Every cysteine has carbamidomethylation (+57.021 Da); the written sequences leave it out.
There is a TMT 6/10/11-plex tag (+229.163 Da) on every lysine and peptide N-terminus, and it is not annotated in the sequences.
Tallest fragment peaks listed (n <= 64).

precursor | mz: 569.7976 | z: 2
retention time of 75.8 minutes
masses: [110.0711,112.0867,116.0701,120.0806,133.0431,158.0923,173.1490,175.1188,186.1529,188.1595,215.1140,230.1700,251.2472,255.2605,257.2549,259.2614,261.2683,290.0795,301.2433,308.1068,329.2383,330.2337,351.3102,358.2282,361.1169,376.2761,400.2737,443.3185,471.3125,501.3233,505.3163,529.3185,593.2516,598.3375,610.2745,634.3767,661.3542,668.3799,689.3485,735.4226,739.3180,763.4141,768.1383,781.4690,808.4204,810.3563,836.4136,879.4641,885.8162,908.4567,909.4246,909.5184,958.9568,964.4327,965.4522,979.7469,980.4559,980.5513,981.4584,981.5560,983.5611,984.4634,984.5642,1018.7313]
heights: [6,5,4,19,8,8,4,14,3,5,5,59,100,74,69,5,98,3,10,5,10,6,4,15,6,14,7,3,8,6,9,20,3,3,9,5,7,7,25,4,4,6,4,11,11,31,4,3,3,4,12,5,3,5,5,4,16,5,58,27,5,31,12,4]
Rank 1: VAECFAGR, almost certain, 99%
Chemical formula: C46[13C]4H80N13[15N]O14S
Backbone bonds with an ion: 6 of 7
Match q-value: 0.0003
Peak labels: immonium R-17 (112.0867) | immonium F (120.0806) | immonium C(cam) (133.0431) | y_1-17 (158.0923) | y_1 (175.1188) | y_2-17 (215.1140) | tag ion (230.1700) | a_1 (301.2433) | b_1 (329.2383) | b_2 (400.2737) | a_3 (501.3233) | b_3 (529.3185) | y_5-17 (593.2516) | y_5 (610.2745) | a_4 (661.3542) | b_4 (689.3485) | y_6 (739.3180) | a_5 (808.4204) | y_7 (810.3563) | b_5 (836.4136)

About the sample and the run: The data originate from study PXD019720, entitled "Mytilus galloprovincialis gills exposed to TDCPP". Organism of origin: Mytilus galloprovincialis. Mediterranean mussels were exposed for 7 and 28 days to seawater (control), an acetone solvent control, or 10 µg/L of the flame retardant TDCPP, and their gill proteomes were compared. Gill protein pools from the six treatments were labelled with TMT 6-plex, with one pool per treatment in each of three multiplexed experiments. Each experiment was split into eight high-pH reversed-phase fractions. Experimental condition: run type: fraction series; material: gills; mixed conditions: control, solvent control (acetone) and TDCPP 10 µg/L at 7 and 28 days; extract: high pH reversed-phase peptide fraction; fraction: fraction 4. Proteolysis was carried out with trypsin. Acquired on LTQ Orbitrap Elite.